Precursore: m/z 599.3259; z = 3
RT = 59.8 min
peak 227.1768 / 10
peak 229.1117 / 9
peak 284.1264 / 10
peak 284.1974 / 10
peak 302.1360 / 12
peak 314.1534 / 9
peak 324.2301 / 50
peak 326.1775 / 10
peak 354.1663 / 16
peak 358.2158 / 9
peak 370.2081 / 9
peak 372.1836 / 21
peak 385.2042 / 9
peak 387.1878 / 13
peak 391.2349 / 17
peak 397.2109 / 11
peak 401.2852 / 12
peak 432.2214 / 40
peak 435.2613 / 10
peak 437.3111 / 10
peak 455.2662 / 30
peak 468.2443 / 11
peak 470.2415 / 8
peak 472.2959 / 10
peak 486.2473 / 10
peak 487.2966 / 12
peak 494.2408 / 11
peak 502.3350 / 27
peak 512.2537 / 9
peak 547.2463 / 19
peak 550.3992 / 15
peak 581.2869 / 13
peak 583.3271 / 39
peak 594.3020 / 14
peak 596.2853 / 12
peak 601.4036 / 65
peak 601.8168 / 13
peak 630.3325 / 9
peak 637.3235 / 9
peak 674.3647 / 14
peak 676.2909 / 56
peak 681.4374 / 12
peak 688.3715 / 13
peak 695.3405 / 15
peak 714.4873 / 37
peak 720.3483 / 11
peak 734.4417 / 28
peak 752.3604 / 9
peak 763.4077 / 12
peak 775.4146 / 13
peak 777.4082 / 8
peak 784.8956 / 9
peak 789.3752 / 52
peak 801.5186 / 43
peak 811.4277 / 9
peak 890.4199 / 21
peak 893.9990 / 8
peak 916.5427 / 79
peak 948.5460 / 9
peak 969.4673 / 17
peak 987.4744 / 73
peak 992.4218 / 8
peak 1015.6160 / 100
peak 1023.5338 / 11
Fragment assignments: 432.2214 = y3 +QER, 547.2463 = y4 +D, 676.2909 = y5 +E, 789.3752 = y6 +L, 890.4199 = y7 +T, 987.4744 = y8 +P, 494.2408 = y8++, 227.1768 = b2 +IL, 324.2301 = b3 +P, 437.3111 = b4 +L, 550.3992 = b5 +L, 681.4374 = b6 +M, 969.4673 = y8-H2O, 358.2158 = internal LLM, 455.2662 = internal PLLM, 470.2415 = internal LMQP, 583.3271 = internal PLLMQ
Possible identities: {"ILPLLMQPTLEDQER": "99%"}
Modified residues: none
Chemical formula: C79H134N20O25S
Calculated mass: 1794.9550 Da
Mass error: +0.5 ppm
Share of listed intensity explained: 36%
Neutral mass: 1794.956 Da

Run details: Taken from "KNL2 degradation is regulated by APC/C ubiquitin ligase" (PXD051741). Derived from Arabidopsis thaliana. Experimental condition: extract: IgG bead affinity purification, in-gel tryptic digest. Protein cleavage by trypsin. MS/MS acquired on maXis.